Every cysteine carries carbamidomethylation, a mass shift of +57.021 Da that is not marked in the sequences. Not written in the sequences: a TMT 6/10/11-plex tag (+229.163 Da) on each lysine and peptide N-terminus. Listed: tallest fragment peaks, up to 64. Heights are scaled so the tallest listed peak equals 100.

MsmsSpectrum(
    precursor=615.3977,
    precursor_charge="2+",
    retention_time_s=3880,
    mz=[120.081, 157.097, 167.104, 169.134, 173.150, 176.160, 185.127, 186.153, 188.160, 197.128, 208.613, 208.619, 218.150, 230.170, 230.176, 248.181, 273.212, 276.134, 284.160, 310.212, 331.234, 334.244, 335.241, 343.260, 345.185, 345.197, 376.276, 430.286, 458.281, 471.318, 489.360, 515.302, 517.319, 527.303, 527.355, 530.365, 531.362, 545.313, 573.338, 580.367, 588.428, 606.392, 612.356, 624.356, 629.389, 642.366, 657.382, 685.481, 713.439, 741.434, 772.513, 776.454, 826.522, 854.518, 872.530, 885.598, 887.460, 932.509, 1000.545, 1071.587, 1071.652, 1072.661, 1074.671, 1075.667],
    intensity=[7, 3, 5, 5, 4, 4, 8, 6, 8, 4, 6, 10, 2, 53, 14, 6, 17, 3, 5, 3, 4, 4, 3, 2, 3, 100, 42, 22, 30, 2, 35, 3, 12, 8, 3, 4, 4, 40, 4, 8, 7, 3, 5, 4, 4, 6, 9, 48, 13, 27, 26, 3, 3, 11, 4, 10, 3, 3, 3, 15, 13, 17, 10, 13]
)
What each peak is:
mz,ion
376.28,y1 +K
489.36,y2 +L
588.43,y3 +V
685.48,y4 +P
772.51,y5 +S
885.60,y6 +I
345.20,b1 +D
458.28,b2 +I
545.31,b3 +S
642.37,b4 +P
741.43,b5 +V
854.52,b6 +L
527.30,b3-H2O
624.36,b4-H2O
430.29,a2
517.32,a3
713.44,a5
826.52,a6
606.39,parent-H2O^2+
169.13,int. PV-CO
197.13,int. PV
284.16,int. SPV
310.21,int. PVL
230.17,whole tag
Best match: DISPVLK 85%; or DLSPVLK 10%
Leucine and isoleucine cannot be told apart here.
Mods: only the fixed ones; Formula: C51[13C]8H102N10[15N]2O15; Calculated mass: 1228.7797 Da; Matched intensity: 68%; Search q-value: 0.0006; Neutral mass: 1228.781 Da

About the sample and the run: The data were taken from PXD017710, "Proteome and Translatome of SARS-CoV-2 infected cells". The sample derives from Homo sapiens. Sample details: run type: fraction series; material: cells; fraction: 5. Protease used: trypsin. Mass spectrometer: Q Exactive HF. Fragmentation method: HCD.